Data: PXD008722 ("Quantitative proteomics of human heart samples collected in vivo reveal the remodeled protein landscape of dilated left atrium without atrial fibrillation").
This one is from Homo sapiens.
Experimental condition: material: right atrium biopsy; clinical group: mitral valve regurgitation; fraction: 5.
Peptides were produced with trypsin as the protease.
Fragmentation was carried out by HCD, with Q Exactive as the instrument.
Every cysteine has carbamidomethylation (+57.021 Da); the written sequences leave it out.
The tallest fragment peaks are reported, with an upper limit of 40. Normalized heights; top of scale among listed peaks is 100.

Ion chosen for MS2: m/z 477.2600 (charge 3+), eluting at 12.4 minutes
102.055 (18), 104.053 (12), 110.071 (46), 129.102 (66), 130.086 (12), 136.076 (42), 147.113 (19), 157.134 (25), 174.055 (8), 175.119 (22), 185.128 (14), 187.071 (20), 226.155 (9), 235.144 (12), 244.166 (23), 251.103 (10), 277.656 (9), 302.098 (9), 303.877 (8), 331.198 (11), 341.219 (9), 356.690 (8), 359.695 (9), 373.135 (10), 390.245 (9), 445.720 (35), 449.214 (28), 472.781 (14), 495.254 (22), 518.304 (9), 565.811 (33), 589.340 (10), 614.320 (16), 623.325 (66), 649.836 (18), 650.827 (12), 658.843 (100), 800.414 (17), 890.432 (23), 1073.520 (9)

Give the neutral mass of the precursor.
It is 1428.758 Da, since (m/z − 1.00728) × 3 gives that value.

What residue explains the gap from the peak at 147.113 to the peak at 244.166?
The gap amounts to 97.053; the matching residue is proline (P) at residue mass 97.053.

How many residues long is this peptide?
Residue count: 13.

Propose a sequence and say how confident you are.
IADADLSRKESPK, 99%

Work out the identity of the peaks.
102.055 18 Imm-E
104.053 12 n/a
110.071 46 n/a
129.102 66 y1-H2O+
130.086 12 y1-NH3+
136.076 42 n/a
147.113 19 y1+
157.134 25 a2+
174.055 8 n/a
175.119 22 n/a
185.128 14 b2+
187.071 20 internal-AD
226.155 9 y2-H2O+
235.144 12 n/a
244.166 23 y2+
251.103 10 n/a
277.656 9 n/a
302.098 9 internal-DAD
303.877 8 n/a
331.198 11 y3+
341.219 9 n/a
356.690 8 n/a
359.695 9 n/a
373.135 10 internal-ADAD
390.245 9 n/a
445.720 35 n/a
449.214 28 n/a
472.781 14 y8++
495.254 22 n/a
518.304 9 n/a
565.811 33 y10++
589.340 10 n/a
614.320 16 y11-H2O++
623.325 66 y11++
649.836 18 y12-H2O++
650.827 12 n/a
658.843 100 y12++
800.414 17 n/a
890.432 23 n/a
1073.520 9 n/a

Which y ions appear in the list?
y1, y2, y3, y8, y10, y11 and y12.